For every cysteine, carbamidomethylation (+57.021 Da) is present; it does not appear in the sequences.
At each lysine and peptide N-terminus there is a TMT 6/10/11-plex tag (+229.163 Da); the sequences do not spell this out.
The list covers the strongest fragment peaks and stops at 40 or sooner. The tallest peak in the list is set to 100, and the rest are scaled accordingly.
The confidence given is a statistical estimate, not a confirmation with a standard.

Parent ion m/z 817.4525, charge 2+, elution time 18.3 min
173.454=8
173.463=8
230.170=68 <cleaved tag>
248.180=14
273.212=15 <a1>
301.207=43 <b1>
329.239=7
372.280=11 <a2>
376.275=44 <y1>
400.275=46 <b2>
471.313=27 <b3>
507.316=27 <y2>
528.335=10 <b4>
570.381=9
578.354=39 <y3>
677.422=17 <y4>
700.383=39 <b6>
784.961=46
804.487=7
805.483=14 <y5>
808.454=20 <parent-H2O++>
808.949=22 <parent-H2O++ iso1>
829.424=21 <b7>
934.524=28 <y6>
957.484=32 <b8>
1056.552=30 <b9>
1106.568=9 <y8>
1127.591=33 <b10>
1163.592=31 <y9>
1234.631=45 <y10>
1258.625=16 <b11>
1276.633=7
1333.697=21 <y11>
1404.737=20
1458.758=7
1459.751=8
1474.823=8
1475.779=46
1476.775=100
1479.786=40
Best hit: AVAGGDEQVAMK, 99%
Mods: only the fixed ones; Molecular formula: C64[13C]8H122N16[15N]2O22S; Mass error: -0.4 ppm; Intensity explained: 68%; Bonds covered: 10 of 11; Protein: RanBP-type and C3HC4-type zinc finger-containing protein 1 (RBCK1, Q9BYM8); Position in protein: 18-29; Species: Homo sapiens; Observed mass: 1632.890 Da; Order not shown by the fragments: G5-D6

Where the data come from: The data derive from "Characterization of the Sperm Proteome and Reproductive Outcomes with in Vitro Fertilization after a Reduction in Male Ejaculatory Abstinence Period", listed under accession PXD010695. Organism(s): Homo sapiens. Recorded for this sample: material: sperm from semen; clinical group: normal. The enzyme used for digestion was trypsin. Acquired on Orbitrap Fusion with HCD.